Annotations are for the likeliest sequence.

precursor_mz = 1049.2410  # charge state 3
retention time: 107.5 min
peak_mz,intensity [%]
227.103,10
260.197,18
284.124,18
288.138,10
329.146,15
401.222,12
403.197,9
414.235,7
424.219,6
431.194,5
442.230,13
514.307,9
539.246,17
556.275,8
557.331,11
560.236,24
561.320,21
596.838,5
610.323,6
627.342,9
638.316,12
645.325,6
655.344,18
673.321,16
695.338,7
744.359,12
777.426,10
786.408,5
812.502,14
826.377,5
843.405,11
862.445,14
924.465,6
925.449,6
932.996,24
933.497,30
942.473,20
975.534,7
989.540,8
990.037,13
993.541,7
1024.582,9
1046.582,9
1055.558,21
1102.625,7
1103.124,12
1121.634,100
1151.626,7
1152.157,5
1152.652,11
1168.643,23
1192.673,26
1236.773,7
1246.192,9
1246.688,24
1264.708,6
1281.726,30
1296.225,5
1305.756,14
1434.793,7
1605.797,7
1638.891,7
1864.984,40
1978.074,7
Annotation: 1121.634 -> y10, 1864.984 -> y17, 933.497 -> y17 2+ isotope, 1281.726 -> b12, 1192.673 -> y11, 1246.688 -> y23 2+ isotope, 932.996 -> y17 2+, 560.236 -> internal PEGFE, 1168.643 -> b11, 561.320 -> y10 2+, 1055.558 -> b10, 942.473 -> b9, 655.344 -> b6, 260.197 -> y2, 284.124 -> internal PEG, 539.246 -> b5-NH3, 673.321 -> internal PEGFEL, 329.146 -> b3, 1305.756 -> y12, 812.502 -> y7, 990.037 -> y18 2+ isotope, 442.230 -> b4, 1103.124 -> y20 2+ isotope, 638.316 -> b6-NH3, 401.222 -> internal GMVL, 557.331 -> y5, 1152.652 -> y21 2+ isotope, 843.405 -> b8, 288.138 -> internal VGM, 227.103 -> internal PE, 1246.192 -> y23 2+, 1024.582 -> y9, 989.540 -> y18 2+, 556.275 -> b5, 1434.793 -> y13, 414.235 -> a4, 1978.074 -> y18, 1102.625 -> y20 2+, 1638.891 -> y15, 1151.626 -> b11-NH3, 695.338 -> b7-NH3, 1264.708 -> b12-NH3, 925.449 -> b9-NH3, 424.219 -> b4-H2O, 924.465 -> b9-H2O, 1152.157 -> y21 2+, 826.377 -> b8-NH3, 431.194 -> internal PEGF, 596.838 -> y11 2+
Best match: (+27.99)-KGDLNVGMVLILPEGFELAPPDRVPAEIK (0.90)
Mods: formylation on the N-terminus | Calculated monoisotopic mass: 3144.6893 Da | Error: +3.8 ppm | Explained intensity: 86% | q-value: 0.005 | Protein: Cytochrome f (petA, P23577) | Protein's organism: Chlamydomonas reinhardtii | Stretches of unproven order: K1-D3, G7-M8, P13-E14, G15-F16, P21-D22, R23-V24, P25-E27, I28-K29

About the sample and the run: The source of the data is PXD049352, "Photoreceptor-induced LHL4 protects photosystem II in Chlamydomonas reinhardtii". Species sampled: Chlamydomonas reinhardtii. Mildly lysed cells crosslinked with DMTMM, thylakoids purified and separated by BN-PAGE; LHL4 bands excised, re-crosslinked, in-gel digested; 180 min LC gradient, Orbitrap Exploris 480, stepped HCD, charge 3-8. The peptides come from proteins digested with trypsin. Run on Orbitrap Exploris 480.